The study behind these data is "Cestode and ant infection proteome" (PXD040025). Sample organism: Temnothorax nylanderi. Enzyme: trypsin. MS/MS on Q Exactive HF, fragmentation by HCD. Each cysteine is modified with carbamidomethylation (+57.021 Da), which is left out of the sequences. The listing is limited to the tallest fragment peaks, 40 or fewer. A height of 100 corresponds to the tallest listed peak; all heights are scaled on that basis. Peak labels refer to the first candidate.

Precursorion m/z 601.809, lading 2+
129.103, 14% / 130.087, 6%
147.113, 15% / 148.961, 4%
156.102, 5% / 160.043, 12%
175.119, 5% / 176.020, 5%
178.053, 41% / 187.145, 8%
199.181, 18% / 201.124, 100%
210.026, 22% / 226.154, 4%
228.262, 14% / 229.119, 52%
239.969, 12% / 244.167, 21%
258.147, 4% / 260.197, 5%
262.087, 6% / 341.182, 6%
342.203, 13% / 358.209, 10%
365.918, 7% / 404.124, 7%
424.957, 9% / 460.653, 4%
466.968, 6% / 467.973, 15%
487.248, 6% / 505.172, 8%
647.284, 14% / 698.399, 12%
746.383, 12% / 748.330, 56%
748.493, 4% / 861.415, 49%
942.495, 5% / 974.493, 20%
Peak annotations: y1 at 147.113 | y2 at 244.167 | y3 at 358.209 | y4 at 487.248 | y5 at 647.284 | y6 at 748.330 | y7 at 861.415 | y8 at 974.493 | b2 at 229.119 | b3 at 342.203 | y1-H2O at 129.103 | y1-NH3 at 130.087 | y2-H2O at 226.154 | y3-NH3 at 341.182 | a2 at 201.124 | internal TC at 262.087 | internal CEN at 404.124 | internal TCEN at 505.172
Peptide: DIIITCENPK (99%)
Modifications: only the fixed ones; Intensity explained: 64%; Bonds covered: 8 of 9; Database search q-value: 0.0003; Neutral mass: 1201.603 Da; Order not fixed by the main ion series: D1-I2